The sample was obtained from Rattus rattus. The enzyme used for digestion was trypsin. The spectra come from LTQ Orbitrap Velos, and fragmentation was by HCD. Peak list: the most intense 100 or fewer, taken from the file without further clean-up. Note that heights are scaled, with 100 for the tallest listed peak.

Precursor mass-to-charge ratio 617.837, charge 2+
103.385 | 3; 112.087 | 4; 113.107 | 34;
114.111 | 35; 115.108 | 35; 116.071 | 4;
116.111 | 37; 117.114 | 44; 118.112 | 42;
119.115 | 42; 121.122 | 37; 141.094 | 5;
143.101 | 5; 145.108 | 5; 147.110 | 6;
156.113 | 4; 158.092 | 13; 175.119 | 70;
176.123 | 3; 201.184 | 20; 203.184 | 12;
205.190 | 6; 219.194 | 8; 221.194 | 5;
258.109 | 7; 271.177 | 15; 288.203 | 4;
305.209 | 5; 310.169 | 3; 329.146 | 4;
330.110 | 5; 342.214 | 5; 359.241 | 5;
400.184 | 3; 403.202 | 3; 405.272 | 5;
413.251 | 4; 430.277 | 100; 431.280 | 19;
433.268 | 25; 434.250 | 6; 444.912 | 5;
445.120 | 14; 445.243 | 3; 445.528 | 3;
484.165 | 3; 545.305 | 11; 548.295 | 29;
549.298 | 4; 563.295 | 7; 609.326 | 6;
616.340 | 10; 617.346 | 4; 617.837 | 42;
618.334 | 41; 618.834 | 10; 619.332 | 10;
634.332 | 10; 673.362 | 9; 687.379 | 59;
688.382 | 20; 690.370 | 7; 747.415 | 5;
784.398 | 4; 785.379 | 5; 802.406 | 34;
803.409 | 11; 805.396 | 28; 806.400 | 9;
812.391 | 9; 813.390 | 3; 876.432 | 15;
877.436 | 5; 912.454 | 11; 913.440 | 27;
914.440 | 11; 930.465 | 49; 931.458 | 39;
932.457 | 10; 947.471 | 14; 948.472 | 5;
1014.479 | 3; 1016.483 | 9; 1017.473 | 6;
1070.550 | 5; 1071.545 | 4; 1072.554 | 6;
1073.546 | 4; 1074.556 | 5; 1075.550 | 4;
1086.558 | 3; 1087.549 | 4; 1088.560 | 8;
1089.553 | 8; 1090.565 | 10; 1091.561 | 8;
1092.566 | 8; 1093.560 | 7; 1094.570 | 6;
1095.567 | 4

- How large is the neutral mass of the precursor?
  1233.659 Da, which is the difference m/z − 1.00728 multiplied by 2.

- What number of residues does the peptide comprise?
  The peptide has 9 residues.

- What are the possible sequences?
  [+304.2054]-QDAADAALR
Conf.: near certain
Competing matches: -

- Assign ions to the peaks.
  112.087 immonium R-NH3, 113.107 reporter, 114.111 reporter, 115.108 reporter, 116.111 reporter, 117.114 reporter, 118.112 reporter, 119.115 reporter, 121.122 reporter, 158.092 y1-NH3, 175.119 y1, 176.123 y1 isotope, 258.109 int. DAA, 271.177 y2-NH3, 288.203 y2, 305.209 intact tag, 329.146 int. AADA, 342.214 y3-NH3, 359.241 y3, 405.272 a1, 413.251 y4-NH3, 430.277 y4, 431.280 y4 isotope, 433.268 b1, 545.305 y5, 548.295 b2, 549.298 b2 isotope, 609.326 prec-NH3++, 617.837 prec++, 618.334 prec++ isotope, 618.834 prec++ 2nd isotope, 619.332 prec++ 3rd isotope, 687.379 y7, 688.382 y7 isotope, 690.370 b4, 784.398 y8-H2O, 785.379 y8-NH3, 802.406 y8, 803.409 y8 isotope, 805.396 b5, 806.400 b5 isotope, 876.432 b6, 877.436 b6 isotope, 947.471 b7, 948.472 b7 isotope